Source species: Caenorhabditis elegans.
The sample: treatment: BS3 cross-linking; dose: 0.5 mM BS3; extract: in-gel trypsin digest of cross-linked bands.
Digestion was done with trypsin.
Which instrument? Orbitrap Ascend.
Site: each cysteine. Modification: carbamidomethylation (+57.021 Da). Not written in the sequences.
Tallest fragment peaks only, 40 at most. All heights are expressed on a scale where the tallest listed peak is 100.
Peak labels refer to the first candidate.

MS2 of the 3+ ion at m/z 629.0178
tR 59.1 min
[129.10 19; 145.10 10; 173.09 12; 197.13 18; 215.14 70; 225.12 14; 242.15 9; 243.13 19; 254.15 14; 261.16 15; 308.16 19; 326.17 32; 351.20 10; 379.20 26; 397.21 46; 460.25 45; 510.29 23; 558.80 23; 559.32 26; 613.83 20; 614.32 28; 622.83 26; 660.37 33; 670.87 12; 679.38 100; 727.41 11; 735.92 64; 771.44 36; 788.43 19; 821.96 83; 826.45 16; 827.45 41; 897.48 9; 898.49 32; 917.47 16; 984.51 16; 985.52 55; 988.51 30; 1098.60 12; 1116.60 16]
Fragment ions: 679.38: y12²⁺ | 821.96: y15²⁺ | 215.14: a2 | 735.92: y13²⁺ | 397.21: b4-H2O | 460.25: y4 | 771.44: y14²⁺ | 660.37: y6 | 326.17: b3-H2O | 988.51: y9 | 614.32: y11-NH3²⁺ | 559.32: y5 | 622.83: y11²⁺ | 510.29: b5-H2O | 558.80: y10²⁺ | 613.83: y11-H2O²⁺ | 243.13: b2 | 129.10: y1-H2O | 788.43: y7 | 917.47: y8 | 1116.60: y10 | 261.16: y2 | 225.12: b2-H2O | 670.87: y12-NH3²⁺ | 173.09: int TA | 727.41: y13-NH3²⁺ | 145.10: int TA-CO | 242.15: int LQ
Candidate: ELTALLQKAEQTVAQNK
Estimated probability: 0.99
Molecular formula: C81H141N23O28
Calculated mass: 1884.0316 Da
Error: -0.0 ppm
Matched intensity: 76%
Bonds covered: 13 of 16
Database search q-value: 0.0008
Residues the ladder does not order: E1-L2, A14-Q15, N16-K17